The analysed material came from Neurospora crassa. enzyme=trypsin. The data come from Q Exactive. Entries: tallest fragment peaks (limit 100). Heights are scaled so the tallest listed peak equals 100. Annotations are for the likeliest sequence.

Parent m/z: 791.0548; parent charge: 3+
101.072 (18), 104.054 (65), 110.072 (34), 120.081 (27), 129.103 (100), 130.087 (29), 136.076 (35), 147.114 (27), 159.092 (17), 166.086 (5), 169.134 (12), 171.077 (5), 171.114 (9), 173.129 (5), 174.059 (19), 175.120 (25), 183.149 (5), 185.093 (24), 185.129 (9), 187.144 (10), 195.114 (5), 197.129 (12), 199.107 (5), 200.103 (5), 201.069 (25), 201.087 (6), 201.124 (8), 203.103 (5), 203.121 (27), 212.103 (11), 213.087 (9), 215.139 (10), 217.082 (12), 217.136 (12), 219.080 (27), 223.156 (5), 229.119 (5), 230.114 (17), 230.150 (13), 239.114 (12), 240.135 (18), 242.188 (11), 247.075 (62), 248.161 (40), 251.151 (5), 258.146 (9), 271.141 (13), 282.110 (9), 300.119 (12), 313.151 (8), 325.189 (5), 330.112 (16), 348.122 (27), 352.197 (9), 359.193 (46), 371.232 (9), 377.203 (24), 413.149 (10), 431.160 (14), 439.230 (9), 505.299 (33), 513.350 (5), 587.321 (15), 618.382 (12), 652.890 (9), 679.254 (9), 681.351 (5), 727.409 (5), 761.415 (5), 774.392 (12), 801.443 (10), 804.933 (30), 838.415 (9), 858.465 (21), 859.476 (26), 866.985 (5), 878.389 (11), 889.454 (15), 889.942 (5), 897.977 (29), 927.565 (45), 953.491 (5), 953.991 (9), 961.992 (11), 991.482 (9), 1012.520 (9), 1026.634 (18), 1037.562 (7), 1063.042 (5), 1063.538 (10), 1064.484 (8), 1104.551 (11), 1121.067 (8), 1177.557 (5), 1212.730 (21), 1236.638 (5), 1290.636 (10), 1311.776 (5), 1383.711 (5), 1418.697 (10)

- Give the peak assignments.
  147.114 [y1 +K]; 248.161 [y2 +T]; 377.203 [y3 +E]; 505.299 [y4 +K]; 618.382 [y5 +I]; 761.415 [y12^2+]; 804.933 [y13^2+ +S]; 897.977 [y14^2+ +W]; 961.992 [y15^2+ +Q]; 1012.520 [y16^2+ +T]; 1063.042 [y17^2+ +T]; 247.075 [b2 +MD]; 348.122 [b3 +T]; 129.103 [y1-H2O]; 130.087 [y1-NH3]; 230.150 [y2-H2O]; 359.193 [y3-H2O]; 889.454 [y14-NH3^2+]; 953.491 [y15-NH3^2+]; 330.112 [b3-H2O]; 431.160 [b4-H2O]; 219.080 [a2]; 371.232 [IKE internal]; 101.072 [imm(Q)]; 104.054 [imm(M)]; 120.081 [imm(F)]; 159.092 [imm(W)]; 953.991 [y15-NH3^2+ M+1]; 1063.538 [y17^2+ M+1]

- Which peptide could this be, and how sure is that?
  MDTTQWSQTRFEEIIKETK
Estimated confidence: very high

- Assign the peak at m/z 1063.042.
  That's y17^2+ at m/z 1063.042, in other words the last 17 residues (TTQWSQTRFEEIIKETK), charge 2+.

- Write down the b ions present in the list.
  b2 and b3.